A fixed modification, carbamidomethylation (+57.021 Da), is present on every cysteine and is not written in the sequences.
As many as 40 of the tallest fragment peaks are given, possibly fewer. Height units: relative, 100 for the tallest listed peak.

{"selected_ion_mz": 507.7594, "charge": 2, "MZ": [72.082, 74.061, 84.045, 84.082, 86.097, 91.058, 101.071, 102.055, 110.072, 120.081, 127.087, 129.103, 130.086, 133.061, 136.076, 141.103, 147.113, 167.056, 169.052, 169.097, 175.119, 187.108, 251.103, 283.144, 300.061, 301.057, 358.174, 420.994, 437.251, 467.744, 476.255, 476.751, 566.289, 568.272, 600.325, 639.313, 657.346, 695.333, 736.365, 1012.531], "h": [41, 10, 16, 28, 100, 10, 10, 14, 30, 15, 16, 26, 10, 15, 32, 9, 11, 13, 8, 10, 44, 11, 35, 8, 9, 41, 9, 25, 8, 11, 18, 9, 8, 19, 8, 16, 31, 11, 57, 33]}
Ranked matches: {"RAGAPFGPGAN": "65%", "anything else": "35%"}
Peak assignments: 120.081 [imm F], 133.061 [y1], 358.174 [y4], 600.325 [b6], 657.346 [b7]

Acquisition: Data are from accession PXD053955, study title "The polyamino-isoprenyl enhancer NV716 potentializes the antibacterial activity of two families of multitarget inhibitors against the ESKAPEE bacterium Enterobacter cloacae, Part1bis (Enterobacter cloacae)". Sample source (organism): Enterobacter cloacae. Experimental condition: strain: ATCC 23355; material: cell lysate; extract: streptavidin enrichment of click-labelled proteins. Peptides were generated by digestion with trypsin. The spectra were recorded on Q Exactive Plus. Multiply charged fragments may be listed at their singly charged m/z, since the data were charge-deconvoluted.